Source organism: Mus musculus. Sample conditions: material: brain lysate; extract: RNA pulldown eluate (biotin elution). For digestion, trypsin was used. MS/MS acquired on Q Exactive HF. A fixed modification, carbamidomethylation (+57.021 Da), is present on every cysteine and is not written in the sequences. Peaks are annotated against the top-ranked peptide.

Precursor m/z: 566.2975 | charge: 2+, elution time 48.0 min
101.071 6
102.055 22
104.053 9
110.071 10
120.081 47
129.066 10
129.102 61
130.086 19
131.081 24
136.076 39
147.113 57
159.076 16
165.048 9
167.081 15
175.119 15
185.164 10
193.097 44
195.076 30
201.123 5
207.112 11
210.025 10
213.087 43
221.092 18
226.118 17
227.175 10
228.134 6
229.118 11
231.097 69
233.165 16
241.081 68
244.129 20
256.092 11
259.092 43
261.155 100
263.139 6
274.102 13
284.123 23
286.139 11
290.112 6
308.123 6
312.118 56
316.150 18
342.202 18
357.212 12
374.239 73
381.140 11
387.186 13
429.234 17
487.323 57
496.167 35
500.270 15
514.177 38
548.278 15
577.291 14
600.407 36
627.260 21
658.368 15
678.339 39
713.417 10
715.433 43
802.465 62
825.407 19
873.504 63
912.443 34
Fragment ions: 147.113 = y1+ | 261.155 = y2+ | 374.239 = y3+ | 487.323 = y4+ | 600.407 = y5+ | 715.433 = y6+ | 802.465 = y7+ | 873.504 = y8+ | 259.092 = b2+ | 129.102 = y1-H2O+ | 130.086 = y1-NH3+ | 244.129 = y2-NH3+ | 357.212 = y3-NH3+ | 241.081 = b2-H2O+ | 312.118 = b3-H2O+ | 514.177 = b5-H2O+ | 627.260 = b6-H2O+ | 102.055 = a1+ | 231.097 = a2+ | 131.081 = internal AS-CO | 159.076 = internal AS | 201.123 = internal DL-CO | 227.175 = internal LL | 228.134 = internal LN | 229.118 = internal DL | 256.092 = internal ASD-H2O | 274.102 = internal ASD | 316.150 = internal SDL | 342.202 = internal DLL | 387.186 = internal ASDL | 429.234 = internal SDLL
Candidates, best first: {"EEASDLLLNK": 0.99}
Mods: none
Elemental formula: C48H82N12O19
Precursor error: -1.3 ppm
Explained intensity: 64%
Backbone bonds with an ion: 8 of 9
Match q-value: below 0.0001
Protein: Unconventional myosin-Ie (Myo1e, E9Q634)
Position in protein: 720-729
Likely co-fragmented peptide: GYSFTTTAER/2 at m/z 566.77, with 175.119 = y1+ | 221.092 = b2+ | 308.123 = b3+ | 577.291 = y5+ | 678.339 = y6+ | 825.407 = y7+ | 912.443 = y8+